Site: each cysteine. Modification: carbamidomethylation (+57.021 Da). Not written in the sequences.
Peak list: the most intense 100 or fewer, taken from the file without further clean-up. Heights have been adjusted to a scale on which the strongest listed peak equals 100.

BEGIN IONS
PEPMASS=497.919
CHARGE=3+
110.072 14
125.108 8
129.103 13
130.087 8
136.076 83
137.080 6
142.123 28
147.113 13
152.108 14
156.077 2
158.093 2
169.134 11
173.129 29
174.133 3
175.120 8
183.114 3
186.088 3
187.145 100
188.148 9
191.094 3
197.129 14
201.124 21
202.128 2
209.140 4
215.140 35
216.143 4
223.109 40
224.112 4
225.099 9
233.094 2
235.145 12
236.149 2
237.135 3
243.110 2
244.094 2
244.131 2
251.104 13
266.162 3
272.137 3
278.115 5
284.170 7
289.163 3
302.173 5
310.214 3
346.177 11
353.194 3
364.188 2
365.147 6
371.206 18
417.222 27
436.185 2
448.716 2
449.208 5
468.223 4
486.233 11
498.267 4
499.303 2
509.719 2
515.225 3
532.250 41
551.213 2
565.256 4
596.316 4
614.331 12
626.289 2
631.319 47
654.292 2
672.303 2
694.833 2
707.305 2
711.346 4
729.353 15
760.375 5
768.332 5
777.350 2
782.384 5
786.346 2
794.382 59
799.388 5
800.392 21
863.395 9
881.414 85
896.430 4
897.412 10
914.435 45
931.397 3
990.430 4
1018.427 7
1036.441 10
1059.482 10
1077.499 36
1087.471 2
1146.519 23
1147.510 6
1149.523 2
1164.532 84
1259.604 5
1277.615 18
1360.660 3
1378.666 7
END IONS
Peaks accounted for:
y1 +K: 147.113
y2 +H: 284.170
y3 +S: 371.206
y4 +D: 486.233
y5 +K: 614.331
y6 +D: 729.353
y7 +A: 800.392
y8 +N: 914.435
y9 +Y: 1077.499
y10 +S: 1164.532
y11 +I: 1277.615
y12 +T: 1378.666
b2 +LT: 215.140
y1-H2O: 129.103
y1-NH3: 130.087
y2-H2O: 266.162
y3-H2O: 353.194
y4-H2O: 468.223
y5-H2O: 596.316
y6-H2O: 711.346
y7-H2O: 782.384
y8-H2O: 896.430
y8-NH3: 897.412
y8-H2O++: 448.716
y8-NH3++: 449.208
y9-H2O: 1059.482
y10-H2O: 1146.519
y11-H2O: 1259.604
y12-H2O: 1360.660
b2-H2O: 197.129
b3-H2O: 310.214
a2: 187.145
internal NA-CO: 158.093
internal IS-CO: 173.129
internal IS-H2O: 183.114
internal NA: 186.088
internal IS: 201.124
internal SY-CO: 223.109
internal SH: 225.099
internal SY-H2O: 233.094
internal DK: 244.131
internal SY: 251.104
internal YN: 278.115
internal TIS: 302.173
internal ISY-H2O: 346.177
internal ISY: 364.188
internal SYN: 365.147
internal SYNA: 436.185
imm. H: 110.072
imm. Y: 136.076
imm. Y isotope: 137.080
internal IS-CO isotope: 174.133
a2 isotope: 188.148
internal IS isotope: 202.128
b2 isotope: 216.143
internal SY-CO isotope: 224.112
Interpretation: LTISYNADKDSHK [99%]
Mods: none
Chemical formula: C64H102N18O23
Matched intensity: 65%
Bond coverage: 12 of 12
Source protein: Oligopeptide-binding protein OppA (oppA2, A0ABY3YZP0)
Position in protein: 382-394

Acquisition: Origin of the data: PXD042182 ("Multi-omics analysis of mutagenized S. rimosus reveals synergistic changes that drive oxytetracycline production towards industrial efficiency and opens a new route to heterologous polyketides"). Biological source: Streptomyces rimosus subsp. rimosus. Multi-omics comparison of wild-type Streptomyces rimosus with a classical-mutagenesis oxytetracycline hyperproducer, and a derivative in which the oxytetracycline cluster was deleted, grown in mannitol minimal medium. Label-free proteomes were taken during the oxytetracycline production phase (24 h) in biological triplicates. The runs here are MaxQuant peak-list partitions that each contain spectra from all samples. Experimental condition: material: cells. Digestion of the proteins employed trypsin. The spectra were recorded on Q Exactive HF. Where isotope peaks gave a fragment's charge, it was converted to its singly charged m/z.